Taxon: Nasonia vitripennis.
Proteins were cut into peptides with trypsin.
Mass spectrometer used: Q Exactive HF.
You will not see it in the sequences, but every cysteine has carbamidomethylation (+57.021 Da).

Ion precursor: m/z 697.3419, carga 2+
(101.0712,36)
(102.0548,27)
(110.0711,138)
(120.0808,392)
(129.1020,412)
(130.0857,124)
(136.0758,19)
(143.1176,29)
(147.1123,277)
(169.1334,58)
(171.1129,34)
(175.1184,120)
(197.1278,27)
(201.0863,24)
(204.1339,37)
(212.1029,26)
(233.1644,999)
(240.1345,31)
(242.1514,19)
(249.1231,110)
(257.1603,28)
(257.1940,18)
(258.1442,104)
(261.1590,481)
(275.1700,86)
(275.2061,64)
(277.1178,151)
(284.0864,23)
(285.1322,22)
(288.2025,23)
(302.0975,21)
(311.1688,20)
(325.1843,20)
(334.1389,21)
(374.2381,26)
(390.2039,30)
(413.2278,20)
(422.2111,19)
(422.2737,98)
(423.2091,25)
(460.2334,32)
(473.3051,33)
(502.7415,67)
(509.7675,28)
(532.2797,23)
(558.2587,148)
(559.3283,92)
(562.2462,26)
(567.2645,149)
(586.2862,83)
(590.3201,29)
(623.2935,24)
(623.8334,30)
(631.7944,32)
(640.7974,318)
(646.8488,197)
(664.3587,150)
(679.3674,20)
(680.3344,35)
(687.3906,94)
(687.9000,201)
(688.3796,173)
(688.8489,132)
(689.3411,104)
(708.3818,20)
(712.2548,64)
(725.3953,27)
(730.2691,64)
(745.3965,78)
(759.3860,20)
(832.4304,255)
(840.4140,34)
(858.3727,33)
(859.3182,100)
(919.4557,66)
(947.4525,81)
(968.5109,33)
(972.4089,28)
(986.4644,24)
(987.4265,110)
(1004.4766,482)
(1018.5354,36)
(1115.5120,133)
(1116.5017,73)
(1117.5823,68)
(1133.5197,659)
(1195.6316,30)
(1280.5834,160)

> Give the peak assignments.
a2 at 233.1644, y10 at 1133.5197, y9 at 1004.4766, b2 at 261.1590, y1-H2O at 129.1020, imm(F) at 120.0808, y11 2+ at 640.7974, y1 at 147.1123, y7 at 832.4304, y5 at 688.3796, y11 at 1280.5834, internal FE at 277.1178, y10 2+ at 567.2645, y10-H2O 2+ at 558.2587, imm(H) at 110.0711, y10-H2O at 1115.5120, y1-NH3 at 130.0857, internal FE-CO at 249.1231, y3 at 422.2737, y4 at 559.3283, y8 at 947.4525, y6 at 745.3965, y10-NH3 at 1116.5017, y9 2+ at 502.7415, y2 at 275.2061, y11-H2O 2+ at 631.7944, b3 at 390.2039, b9 at 972.4089, imm(E) at 102.0548, b5 at 562.2462, y9-H2O at 986.4644, internal EGD-H2O at 284.0864, internal HF at 285.1322, internal EGD at 302.0975, internal FEG at 334.1389, internal HFK at 413.2278, y2-H2O at 257.1940

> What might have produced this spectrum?
IFEGDSGEHFKK
Reliability: high, 99%
Not ruled out: -
Probable co-eluting peptide: VPNLKDHDVVQK, 2+, precursor 696.38. Ions: b2 at 197.1278, y2 at 275.1700, b3 at 311.1688, y3 at 374.2381, y4 at 473.3051, y6 at 725.3953, y7 at 840.4140, b8 at 919.4557, y8 at 968.5109, b9 at 1018.5354, y10 at 1195.6316